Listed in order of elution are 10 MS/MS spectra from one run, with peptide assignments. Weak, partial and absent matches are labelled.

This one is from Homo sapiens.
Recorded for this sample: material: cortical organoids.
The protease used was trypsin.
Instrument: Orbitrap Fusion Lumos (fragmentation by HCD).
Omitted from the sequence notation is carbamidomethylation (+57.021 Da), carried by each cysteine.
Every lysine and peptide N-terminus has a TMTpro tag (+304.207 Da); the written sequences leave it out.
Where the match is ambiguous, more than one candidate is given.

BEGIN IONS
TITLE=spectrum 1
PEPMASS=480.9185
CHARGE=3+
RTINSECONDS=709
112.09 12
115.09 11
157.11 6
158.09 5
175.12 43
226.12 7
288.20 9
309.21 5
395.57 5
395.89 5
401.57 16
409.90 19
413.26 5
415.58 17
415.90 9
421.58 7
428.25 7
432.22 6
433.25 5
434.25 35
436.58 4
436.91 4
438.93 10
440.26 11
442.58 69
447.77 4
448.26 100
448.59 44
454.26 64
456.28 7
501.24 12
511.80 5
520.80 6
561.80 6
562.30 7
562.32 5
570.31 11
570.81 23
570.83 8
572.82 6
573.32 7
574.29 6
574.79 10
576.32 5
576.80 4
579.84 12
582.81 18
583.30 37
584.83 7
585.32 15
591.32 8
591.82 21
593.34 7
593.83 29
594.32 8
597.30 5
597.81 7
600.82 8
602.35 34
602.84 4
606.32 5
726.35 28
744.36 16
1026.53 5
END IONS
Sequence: RRPQS(+79.97)QER
Confidence: very strong
Annotation: 175.12: y1 +R; 432.22: y3 +QE; 309.21: b2 2+ +RR; 157.11: y1-H2O; 158.09: y1-NH3; 501.24: y4-H3PO4; 726.35: y6-H3PO4; 413.26: b4-NH3 2+; 456.28: b5-H3PO4 2+; 584.83: b7-H3PO4 2+; 448.26: p-H3PO4 3+; 112.09: Imm-R-NH3

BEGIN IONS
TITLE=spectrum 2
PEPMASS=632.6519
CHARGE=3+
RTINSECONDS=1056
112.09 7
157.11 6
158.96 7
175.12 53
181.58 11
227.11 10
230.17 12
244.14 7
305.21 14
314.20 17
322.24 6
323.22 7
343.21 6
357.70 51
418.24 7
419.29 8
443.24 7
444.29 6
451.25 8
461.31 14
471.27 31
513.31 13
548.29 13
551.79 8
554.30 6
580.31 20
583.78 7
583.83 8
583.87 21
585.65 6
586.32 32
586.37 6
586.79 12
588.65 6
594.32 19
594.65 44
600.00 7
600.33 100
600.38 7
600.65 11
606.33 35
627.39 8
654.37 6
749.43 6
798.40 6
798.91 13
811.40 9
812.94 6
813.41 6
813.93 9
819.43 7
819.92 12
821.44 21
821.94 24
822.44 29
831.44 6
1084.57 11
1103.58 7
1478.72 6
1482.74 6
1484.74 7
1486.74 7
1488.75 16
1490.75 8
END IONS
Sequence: RPS(+79.97)PTSGDSRPAAGR
Confidence: strong
Annotation: 175.12: y1 +R; 471.27: y5; 357.70: y7 2+ +SR; 461.31: b1 +R; 157.11: y1-H2O; 811.40: y8-H2O; 627.39: b3-H3PO4; 314.20: b3-H3PO4 2+; 1084.57: b8-H3PO4; 600.00: p-H3PO4 3+; 112.09: Imm-R-NH3; 305.21: tag ion

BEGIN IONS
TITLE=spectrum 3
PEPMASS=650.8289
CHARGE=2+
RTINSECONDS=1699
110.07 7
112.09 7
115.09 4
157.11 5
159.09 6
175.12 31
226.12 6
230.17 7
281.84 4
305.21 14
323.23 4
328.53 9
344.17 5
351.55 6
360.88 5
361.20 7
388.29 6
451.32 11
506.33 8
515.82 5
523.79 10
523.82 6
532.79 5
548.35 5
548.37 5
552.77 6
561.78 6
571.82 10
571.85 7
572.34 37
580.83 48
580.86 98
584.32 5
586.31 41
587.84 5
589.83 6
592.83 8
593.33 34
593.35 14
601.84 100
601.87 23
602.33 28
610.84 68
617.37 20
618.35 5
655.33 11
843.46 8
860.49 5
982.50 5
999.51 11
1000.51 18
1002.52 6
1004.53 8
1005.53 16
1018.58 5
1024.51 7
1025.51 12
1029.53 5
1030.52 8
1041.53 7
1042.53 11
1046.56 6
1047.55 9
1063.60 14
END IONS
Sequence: SRS(+79.97)PQWR
Confidence: very strong
Annotation: 175.12: y1 +R; 361.20: y2 +W; 586.31: y4 +PQ; 548.35: b2 +SR; 157.11: y1-H2O; 344.17: y2-NH3; 655.33: y5-H3PO4; 617.37: b3-H3PO4; 601.84: p-H3PO4 2+; 112.09: Imm-R-NH3; 159.09: Imm-W; 305.21: tag ion

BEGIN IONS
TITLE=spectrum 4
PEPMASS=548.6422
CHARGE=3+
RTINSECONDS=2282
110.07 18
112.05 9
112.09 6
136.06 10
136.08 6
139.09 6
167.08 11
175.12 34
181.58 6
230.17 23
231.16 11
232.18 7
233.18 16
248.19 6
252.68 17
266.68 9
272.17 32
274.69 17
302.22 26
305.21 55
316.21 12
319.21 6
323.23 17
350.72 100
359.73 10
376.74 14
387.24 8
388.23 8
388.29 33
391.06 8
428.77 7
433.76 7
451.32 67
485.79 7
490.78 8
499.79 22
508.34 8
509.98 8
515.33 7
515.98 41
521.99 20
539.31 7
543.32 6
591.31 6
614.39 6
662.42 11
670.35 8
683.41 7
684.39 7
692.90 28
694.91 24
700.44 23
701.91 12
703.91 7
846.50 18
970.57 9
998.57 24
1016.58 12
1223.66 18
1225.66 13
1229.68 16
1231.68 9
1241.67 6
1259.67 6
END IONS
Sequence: RAVS(+79.97)PSNPK
Confidence: very strong
Annotation: 451.32: y1 +K; 274.69: y2 2+ +P; 662.42: y3 +N; 846.50: y5 +PS; 231.16: b1 2+ +R; 266.68: b2 2+ +A; 316.21: b3 2+ +V; 543.32: y8-H3PO4 2+; 515.33: b2-NH3; 614.39: b3-NH3; 700.44: b4-H3PO4; 350.72: b4-H3PO4 2+; 998.57: b7-H3PO4; 499.79: b7-H3PO4 2+; 515.98: p-H3PO4 3+; 112.09: Imm-R-NH3; 305.21: tag ion

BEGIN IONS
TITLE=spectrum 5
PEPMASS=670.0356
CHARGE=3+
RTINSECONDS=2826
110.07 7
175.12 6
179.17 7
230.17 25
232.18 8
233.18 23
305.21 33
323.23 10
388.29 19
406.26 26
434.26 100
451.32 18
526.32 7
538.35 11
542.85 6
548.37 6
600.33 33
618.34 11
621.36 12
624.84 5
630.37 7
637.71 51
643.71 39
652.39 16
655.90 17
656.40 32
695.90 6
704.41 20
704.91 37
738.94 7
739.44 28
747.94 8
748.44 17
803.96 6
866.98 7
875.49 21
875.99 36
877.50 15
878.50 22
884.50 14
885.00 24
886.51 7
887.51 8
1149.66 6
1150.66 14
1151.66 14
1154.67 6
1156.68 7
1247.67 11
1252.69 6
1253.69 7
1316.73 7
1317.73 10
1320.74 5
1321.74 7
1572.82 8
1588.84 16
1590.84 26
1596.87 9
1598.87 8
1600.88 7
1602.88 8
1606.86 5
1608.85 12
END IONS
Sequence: EPS(+79.97)PEKNSK
Confidence: very strong
Annotation: 451.32: y1 +K; 538.35: y2 +S; 652.39: y3 +N; 542.85: y4 2+ +K; 655.90: y6 2+ +PE; 434.26: b1 +E; 738.94: y8-H3PO4 2+; 600.33: b3-H3PO4; 406.26: a1; 305.21: tag ion

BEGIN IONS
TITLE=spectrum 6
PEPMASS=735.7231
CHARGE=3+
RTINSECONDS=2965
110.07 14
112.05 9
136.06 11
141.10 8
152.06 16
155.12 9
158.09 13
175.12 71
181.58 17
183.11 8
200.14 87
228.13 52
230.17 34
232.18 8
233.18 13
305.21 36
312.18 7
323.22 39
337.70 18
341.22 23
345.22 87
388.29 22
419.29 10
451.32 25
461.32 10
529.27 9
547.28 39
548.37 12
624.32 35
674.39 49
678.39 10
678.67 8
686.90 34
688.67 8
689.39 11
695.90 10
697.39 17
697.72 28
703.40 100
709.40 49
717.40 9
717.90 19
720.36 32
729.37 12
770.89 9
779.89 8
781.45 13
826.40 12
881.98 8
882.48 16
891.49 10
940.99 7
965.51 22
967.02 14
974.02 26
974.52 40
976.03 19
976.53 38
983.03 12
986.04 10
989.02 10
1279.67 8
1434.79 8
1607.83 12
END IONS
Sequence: RSGS(+79.97)PLEKDSDGLR
Confidence: moderate
Other candidates: RS(+79.97)GSPLEKDSDGLR [very weak]
The site of the modification is ambiguous.
Annotation (top candidate): 175.12: y1 +R; 345.22: y3 +GL; 547.28: y5 +SD; 717.40: y10 2+; 461.32: b1 +R; 158.09: y1-NH3; 529.27: y5-H2O; 674.39: b4-H3PO4; 337.70: b4-H3PO4 2+; 881.98: b11-H3PO4 2+; 305.21: tag ion; 882.48: b11-H3PO4 2+ iso1

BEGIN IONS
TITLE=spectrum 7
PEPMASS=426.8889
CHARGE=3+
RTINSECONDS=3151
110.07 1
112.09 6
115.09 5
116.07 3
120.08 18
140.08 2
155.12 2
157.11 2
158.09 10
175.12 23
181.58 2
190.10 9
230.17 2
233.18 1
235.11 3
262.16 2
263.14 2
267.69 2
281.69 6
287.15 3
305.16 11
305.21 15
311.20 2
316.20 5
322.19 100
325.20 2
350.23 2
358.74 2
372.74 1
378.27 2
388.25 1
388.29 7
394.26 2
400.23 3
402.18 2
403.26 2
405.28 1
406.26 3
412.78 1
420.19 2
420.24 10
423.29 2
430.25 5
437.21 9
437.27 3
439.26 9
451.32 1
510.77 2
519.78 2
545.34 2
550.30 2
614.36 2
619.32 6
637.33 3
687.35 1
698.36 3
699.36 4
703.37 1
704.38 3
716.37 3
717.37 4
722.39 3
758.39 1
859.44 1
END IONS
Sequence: TRS(+79.97)LDFR
Confidence: very strong
Annotation: 175.12: y1 +R; 322.19: y2 +F; 437.21: y3 +D; 550.30: y4 +L; 406.26: b1 +T; 281.69: b2 2+ +R; 157.11: y1-H2O; 158.09: y1-NH3; 305.16: y2-NH3; 420.19: y3-NH3; 619.32: y5-H3PO4; 545.34: b2-NH3; 316.20: b3-H3PO4 2+; 372.74: b4-H3PO4 2+; 430.25: b5-H3PO4 2+; 378.27: a1; 112.09: Imm-R-NH3; 120.08: Imm-F; 305.21: tag ion

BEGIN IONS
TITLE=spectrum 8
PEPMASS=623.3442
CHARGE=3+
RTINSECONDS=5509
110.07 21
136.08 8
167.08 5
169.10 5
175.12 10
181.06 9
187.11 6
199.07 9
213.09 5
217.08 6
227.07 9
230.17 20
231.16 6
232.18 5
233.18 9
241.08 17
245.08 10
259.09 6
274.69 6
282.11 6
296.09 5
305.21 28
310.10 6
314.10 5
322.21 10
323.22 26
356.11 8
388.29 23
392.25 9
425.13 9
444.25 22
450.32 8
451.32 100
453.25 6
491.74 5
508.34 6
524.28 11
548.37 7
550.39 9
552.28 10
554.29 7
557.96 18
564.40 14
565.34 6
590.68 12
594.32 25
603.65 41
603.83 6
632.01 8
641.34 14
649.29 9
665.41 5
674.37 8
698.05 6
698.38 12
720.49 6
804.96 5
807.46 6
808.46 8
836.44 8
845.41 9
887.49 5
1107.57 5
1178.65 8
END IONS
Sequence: RLS(+79.97)EDYGVLK
Confidence: very strong
Annotation: 451.32: y1 +K; 564.40: y2 +L; 720.49: y4 +GV; 231.16: b1 2+ +R; 322.21: b3-H3PO4 2+; 887.49: b5-H3PO4; 444.25: b5-H3PO4 2+; 1107.57: b7-H3PO4; 554.29: b7-H3PO4 2+; 603.83: b8-H3PO4 2+; 590.68: p-H3PO4 3+; 136.08: Imm-Y; 305.21: tag ion

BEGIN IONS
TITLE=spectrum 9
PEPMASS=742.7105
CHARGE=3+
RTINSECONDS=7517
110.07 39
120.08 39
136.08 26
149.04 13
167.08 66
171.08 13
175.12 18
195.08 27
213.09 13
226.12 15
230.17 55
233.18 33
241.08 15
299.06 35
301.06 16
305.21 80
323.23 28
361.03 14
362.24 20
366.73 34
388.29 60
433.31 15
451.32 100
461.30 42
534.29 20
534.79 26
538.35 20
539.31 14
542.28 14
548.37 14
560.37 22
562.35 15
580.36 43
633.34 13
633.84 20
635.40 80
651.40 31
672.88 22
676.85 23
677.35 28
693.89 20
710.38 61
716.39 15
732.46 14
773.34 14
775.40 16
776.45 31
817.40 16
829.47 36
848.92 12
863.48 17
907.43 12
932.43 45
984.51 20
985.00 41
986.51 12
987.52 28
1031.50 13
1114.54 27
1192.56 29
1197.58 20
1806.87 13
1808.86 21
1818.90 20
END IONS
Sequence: EILLGCT(+79.97)AAT(+79.97)PPSK
Confidence: strong
Annotation: 451.32: y1 +K; 538.35: y2 +S; 635.40: y3 +P; 732.46: y4 +P; 366.73: y4 2+; 984.51: y6 +AT(+79.97); 433.31: y1-H2O; 305.21: tag ion

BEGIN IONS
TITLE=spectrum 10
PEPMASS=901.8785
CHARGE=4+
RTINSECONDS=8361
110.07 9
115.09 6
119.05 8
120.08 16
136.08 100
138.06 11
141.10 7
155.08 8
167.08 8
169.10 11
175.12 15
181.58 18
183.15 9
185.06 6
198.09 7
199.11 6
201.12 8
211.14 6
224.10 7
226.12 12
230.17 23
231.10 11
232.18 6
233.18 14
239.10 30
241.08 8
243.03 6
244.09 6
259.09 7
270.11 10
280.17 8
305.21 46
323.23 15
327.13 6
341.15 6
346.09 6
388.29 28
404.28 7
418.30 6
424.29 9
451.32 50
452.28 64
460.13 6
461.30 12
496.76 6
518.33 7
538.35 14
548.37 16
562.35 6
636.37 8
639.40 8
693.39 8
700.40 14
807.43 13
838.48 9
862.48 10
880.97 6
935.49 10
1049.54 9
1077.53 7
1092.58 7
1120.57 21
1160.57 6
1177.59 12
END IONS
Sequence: FPSGNQGGAGPSQGSGGGTGGS(+79.97)VYTEDNDDDLYG
Confidence: very weak
Other candidates: FPSGNQGGAGPS(+79.97)QGSGGGTGGSVYTEDNDDDLYG [very weak]; FPSGNQGGAGPSQGS(+79.97)GGGTGGSVYTEDNDDDLYG [very weak]; FPSGNQGGAGPSQGSGGGTGGSVYT(+79.97)EDNDDDLYG [very weak]
The site of the modification is ambiguous.
Annotation (top candidate): 239.10: y2 +YG; 452.28: b1 +F; 636.37: b3 +PS; 693.39: b4 +G; 807.43: b5 +N; 935.49: b6 +Q; 1049.54: b8 +GG; 1120.57: b9 +A; 1177.59: b10 +G; 1160.57: b10-NH3; 424.29: a1; 1092.58: a9; 226.12: AGP internal; 346.09: DDD internal; 460.13: DNDD internal; 120.08: Imm-F; 136.08: Imm-Y; 305.21: tag ion